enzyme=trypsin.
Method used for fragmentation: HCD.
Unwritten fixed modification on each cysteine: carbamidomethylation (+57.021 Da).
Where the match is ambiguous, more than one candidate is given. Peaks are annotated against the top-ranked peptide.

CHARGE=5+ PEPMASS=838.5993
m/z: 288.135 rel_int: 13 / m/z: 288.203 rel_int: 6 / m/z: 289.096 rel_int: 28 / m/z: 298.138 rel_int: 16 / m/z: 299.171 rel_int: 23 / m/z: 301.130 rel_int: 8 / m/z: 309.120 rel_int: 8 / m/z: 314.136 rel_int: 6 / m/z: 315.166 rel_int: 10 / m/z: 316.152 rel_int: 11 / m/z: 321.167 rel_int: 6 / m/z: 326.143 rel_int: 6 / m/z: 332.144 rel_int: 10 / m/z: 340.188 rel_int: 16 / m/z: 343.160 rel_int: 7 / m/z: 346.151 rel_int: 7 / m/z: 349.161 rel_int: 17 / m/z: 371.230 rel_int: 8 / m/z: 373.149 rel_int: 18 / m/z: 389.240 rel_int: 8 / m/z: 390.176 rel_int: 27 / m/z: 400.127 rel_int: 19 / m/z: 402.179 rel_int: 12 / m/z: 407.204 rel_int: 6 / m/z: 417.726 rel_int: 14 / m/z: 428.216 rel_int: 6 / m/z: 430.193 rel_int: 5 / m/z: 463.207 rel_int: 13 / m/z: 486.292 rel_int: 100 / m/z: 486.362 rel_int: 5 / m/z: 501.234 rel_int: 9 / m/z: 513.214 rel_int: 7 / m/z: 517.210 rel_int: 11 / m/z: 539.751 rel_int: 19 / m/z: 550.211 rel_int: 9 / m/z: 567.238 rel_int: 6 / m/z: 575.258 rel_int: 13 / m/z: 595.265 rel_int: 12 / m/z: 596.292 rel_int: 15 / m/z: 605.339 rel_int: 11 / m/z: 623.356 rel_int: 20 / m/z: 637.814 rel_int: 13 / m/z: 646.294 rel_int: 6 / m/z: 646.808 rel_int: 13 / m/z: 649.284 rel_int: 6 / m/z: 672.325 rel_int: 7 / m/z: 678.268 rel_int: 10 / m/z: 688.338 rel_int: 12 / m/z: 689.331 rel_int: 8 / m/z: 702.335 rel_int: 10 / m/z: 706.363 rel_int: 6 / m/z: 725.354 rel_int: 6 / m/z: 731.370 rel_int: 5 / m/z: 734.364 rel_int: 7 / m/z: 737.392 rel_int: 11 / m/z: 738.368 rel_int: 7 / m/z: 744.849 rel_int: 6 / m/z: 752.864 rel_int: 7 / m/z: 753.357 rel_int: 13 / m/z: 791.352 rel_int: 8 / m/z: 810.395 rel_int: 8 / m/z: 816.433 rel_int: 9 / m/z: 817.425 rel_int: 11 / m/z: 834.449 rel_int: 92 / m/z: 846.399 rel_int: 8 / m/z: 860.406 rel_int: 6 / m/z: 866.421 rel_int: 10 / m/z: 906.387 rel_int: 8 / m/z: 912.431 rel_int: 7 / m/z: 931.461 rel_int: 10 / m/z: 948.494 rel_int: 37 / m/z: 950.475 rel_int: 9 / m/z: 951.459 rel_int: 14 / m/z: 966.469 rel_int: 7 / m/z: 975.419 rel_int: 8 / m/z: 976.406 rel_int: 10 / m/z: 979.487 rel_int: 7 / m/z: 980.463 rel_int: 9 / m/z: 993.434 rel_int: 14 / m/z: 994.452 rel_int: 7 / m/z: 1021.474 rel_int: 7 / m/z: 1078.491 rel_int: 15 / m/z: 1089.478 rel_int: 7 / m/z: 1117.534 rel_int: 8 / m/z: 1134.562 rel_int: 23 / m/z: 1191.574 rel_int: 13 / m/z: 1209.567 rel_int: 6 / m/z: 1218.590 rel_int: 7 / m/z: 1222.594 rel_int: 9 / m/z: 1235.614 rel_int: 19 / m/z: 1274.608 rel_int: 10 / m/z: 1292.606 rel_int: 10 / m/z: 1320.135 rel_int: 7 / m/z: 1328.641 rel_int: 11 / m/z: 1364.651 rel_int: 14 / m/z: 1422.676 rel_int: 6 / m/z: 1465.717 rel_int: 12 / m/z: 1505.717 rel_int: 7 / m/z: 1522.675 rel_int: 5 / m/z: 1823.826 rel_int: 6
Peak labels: y3 (389.240); y4 (486.292); y5 (623.356); y6 (737.392); y7 (834.449); y7++ (417.726); y8 (948.494); y9 (1134.562); y10 (1235.614); y11 (1364.651); y12 (1465.717); y21++ (1222.594); y23++ (1328.641); b3 (390.176); b4 (550.211); b5 (678.268); b6 (791.352); b7 (906.387); y3-H2O (371.230); y5-H2O (605.339); y7-H2O (816.433); y7-NH3 (817.425); y8-NH3 (931.461); y9-NH3 (1117.534); y10-NH3 (1218.590); y23-NH3++ (1320.135); b3-NH3 (373.149); b9-NH3 (1089.478); TW internal (288.135); QC internal (289.096); LDS-H2O internal (298.138); INA internal (299.171); WN internal (301.130); TET-H2O internal (314.136); SIN internal (315.166); LDS internal (316.152); TET internal (332.144); LEP internal (340.188); PNH internal (349.161); CQL internal (402.179); NALE internal (428.216); DSIN internal (430.193); NPNH internal (463.207); CQLD internal (517.210); PNHPE internal (575.258); PNHPEL internal (688.338); PDHRVE internal (734.364)
Assignment: FNQCQLDSINALEPDHRVESEAGLTETWNPNHPELK (0.90)
Modifications: only the fixed ones; Chemical formula: C180H274N52O62S; Precursor error: -0.1 ppm; Intensity explained: 62%; Residues the ladder does not order: F1-Q3, S8-E13, P14-D15, H16-L24, E34-K36